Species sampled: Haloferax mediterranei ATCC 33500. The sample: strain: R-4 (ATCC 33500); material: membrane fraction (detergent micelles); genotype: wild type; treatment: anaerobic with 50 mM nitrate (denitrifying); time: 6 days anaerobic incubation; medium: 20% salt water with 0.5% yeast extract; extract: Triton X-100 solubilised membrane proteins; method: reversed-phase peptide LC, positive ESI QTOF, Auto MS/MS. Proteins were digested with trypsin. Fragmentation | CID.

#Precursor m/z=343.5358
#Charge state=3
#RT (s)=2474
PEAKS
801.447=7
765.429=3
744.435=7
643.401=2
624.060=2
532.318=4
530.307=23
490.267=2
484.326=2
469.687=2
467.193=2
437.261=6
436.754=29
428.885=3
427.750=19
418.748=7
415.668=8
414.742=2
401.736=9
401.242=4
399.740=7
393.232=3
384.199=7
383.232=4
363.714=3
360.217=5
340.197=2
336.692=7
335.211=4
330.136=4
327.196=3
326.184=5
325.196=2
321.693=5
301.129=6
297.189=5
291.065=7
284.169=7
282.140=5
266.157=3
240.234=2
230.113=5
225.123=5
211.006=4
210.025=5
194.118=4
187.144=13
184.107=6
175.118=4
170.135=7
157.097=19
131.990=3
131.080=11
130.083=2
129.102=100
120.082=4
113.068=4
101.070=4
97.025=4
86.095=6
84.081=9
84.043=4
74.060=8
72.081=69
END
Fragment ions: {"74.060": "y1^2", "284.169": "y2", "530.307": "y4", "643.401": "y5", "744.435": "y6", "801.447": "y7", "401.242": "y7^2", "436.754": "y8^2", "157.097": "b2", "363.714": "y6-18^2", "427.750": "y8-18^2", "129.102": "a2", "230.113": "internal AGT", "384.199": "internal FVH", "72.081": "immonium V", "84.081": "immonium K-17", "86.095": "immonium L/I", "120.082": "immonium F"}
Possible sequences:
  GVAGTIFVHK (very strong, 99%)
PTMs: none
Monoisotopic mass: 1027.5815 Da
Intensity explained: 61%
Backbone bonds with an ion: 7 of 9
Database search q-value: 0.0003
Protein: Dihydroxyacetone kinase (dhaK, I3R503)
Protein's organism: Haloferax mediterranei
Residues the ladder does not order: G1-V2, F7-V8